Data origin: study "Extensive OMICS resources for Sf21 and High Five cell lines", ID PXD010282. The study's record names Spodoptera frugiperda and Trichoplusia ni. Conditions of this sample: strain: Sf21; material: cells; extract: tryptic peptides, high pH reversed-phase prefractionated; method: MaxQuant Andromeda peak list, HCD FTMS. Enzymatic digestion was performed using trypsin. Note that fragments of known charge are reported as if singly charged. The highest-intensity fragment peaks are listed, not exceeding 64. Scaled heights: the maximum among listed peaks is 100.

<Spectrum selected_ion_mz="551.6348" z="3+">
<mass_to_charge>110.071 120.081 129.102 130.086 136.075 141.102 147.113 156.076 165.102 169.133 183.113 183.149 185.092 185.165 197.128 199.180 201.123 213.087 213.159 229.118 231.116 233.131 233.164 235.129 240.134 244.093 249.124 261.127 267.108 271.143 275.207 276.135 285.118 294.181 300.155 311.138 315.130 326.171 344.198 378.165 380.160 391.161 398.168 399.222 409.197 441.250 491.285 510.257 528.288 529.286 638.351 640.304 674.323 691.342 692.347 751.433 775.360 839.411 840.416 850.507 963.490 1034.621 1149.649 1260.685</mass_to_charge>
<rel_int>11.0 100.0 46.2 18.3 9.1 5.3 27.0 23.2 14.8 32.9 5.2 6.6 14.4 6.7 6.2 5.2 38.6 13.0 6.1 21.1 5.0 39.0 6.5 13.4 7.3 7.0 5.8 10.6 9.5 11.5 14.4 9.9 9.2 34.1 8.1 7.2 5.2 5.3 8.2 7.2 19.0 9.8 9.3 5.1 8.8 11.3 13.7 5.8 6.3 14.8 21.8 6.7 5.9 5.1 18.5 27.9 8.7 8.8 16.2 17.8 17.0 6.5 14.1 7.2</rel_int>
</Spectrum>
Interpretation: VEFQDALVLFSEKK
Reliability: firm
Runners-up: none
Mods: none | Precursor error: +0.3 ppm | Matched intensity: 44% | Cleavages seen: 9 of 13 | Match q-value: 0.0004 | Order not shown by the fragments: V1-E2, F3-Q4, A6-L7, S11-E12
Peak identities:
m/z 120.081: immonium F
m/z 129.102: y1-H2O
m/z 201.123: a2
m/z 751.433: y6
m/z 147.113: y1
m/z 638.351: y5
m/z 229.118: b2
m/z 130.086: y1-NH3
m/z 850.507: y7
m/z 275.207: y2
m/z 1149.649: y10
m/z 491.285: y4
m/z 391.161: int. FQD
m/z 300.155: int. DAL
m/z 1260.685: y11-NH3
m/z 1034.621: y9
m/z 315.130: int. QDA
m/z 399.222: int. DALV